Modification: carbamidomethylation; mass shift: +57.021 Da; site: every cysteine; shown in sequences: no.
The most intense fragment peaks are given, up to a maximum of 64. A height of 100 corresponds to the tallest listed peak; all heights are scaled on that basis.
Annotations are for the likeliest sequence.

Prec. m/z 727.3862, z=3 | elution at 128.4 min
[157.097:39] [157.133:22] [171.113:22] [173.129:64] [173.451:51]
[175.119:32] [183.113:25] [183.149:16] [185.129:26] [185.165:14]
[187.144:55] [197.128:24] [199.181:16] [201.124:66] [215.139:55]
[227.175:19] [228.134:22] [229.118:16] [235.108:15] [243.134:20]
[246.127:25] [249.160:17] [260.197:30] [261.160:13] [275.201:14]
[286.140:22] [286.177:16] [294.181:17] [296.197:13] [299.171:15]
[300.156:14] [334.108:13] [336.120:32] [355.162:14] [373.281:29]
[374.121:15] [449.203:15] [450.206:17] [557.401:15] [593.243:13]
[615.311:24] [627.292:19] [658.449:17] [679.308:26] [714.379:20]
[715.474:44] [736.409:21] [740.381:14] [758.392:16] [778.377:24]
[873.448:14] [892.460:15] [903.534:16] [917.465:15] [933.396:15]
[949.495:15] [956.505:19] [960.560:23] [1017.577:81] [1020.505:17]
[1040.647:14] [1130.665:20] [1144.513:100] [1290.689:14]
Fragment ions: 157.097 (b2); 187.144 (y3(2+)); 228.134 (int. IGG); 260.197 (y2); 286.140 (b3); 286.177 (int. TAL); 373.281 (y3); 449.203 (b4); 557.401 (y5); 658.449 (y6); 715.474 (y7); 903.534 (y9); 960.560 (y10); 1017.577 (y11); 1130.665 (y12); 1290.689 (y13)
Best match: GVEYGLASLCIGGGMGTALILK (0.99)
Calculated monoisotopic mass: 2179.1381 Da | Explained intensity: 29% | Backbone bonds with an ion: 13 of 21 | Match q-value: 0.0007 | Observed mass: 2179.137 Da | Residues the ladder does not order: G1-V2, G5-L9, G14-M15, A18-L19, L21-K22

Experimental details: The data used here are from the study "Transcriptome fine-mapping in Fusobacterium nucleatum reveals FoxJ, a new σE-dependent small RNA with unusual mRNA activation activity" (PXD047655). The sample originates from Fusobacterium nucleatum subsp. nucleatum ATCC 23726. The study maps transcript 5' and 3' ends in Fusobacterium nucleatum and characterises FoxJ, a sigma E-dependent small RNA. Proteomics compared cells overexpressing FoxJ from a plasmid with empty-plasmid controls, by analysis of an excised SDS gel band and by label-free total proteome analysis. Conditions of this sample: strain: ATCC 23726; material: cells; genome: NZ_CP028109.1. Proteins were digested with trypsin. Instrument used: Orbitrap Fusion. Fragmentation used: HCD.